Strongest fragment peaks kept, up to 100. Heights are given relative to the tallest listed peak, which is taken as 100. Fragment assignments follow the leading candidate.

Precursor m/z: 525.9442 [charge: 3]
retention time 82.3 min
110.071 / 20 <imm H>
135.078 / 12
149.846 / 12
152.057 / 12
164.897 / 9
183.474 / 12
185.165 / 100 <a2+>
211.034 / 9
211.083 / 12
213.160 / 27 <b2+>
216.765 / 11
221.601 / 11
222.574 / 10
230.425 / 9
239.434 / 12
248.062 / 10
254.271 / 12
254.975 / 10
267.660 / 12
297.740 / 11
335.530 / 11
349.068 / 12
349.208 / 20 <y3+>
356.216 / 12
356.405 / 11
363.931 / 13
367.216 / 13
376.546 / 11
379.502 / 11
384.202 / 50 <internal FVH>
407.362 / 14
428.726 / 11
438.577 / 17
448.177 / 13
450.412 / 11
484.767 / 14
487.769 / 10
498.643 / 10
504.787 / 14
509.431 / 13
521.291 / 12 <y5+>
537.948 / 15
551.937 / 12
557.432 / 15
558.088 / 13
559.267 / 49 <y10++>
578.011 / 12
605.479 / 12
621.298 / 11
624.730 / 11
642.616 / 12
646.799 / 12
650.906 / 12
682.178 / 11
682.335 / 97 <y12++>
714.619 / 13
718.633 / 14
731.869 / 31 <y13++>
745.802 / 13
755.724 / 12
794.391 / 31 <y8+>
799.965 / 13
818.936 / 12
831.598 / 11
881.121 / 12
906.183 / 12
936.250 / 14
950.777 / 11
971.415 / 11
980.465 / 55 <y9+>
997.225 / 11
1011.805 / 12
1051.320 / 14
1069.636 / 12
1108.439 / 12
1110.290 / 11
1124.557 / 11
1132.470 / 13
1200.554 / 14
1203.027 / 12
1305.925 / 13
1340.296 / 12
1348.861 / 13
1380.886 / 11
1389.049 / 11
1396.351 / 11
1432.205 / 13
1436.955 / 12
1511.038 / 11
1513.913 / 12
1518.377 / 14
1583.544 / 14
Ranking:
1) LVFVHWASDTATTK (99%)
Modifications: none | Elemental formula: C73H110N18O21 | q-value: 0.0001

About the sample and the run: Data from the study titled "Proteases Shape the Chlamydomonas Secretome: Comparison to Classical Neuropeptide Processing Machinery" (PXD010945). The specimen is from Chlamydomonas reinhardtii. Sample details: material: soluble secretome of mating gametes; extract: SDS-PAGE gel slice, tryptic digest. Proteolytic enzyme: trypsin. Data were collected on Orbitrap Fusion.